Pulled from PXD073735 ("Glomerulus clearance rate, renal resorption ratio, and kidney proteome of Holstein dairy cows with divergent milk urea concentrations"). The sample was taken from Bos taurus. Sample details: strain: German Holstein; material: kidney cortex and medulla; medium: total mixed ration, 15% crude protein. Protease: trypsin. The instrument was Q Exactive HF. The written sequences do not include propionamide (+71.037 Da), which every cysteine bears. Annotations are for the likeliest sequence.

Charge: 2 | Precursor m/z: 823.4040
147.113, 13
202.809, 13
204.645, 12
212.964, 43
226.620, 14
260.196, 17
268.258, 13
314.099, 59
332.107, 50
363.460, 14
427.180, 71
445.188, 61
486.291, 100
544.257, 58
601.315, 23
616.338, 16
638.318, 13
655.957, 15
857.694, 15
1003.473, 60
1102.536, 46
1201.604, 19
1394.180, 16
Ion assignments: [(147.113, "y1"), (260.196, "y2"), (314.099, "b3-H2O"), (332.107, "b3"), (427.180, "b4-H2O"), (445.188, "b4"), (486.291, "y4"), (544.257, "b5"), (601.315, "y5"), (1003.473, "y8"), (1102.536, "y9"), (1201.604, "y10")]
Top hit: (ac)-SDSLVVCEVDPELK
Est. probability: 0.99
Mods: acetylation on the N-terminus; From protein: Glia maturation factor gamma (GMFG, Q56JZ9); Location: 2-15; Precursor neutral mass: 1644.793 Da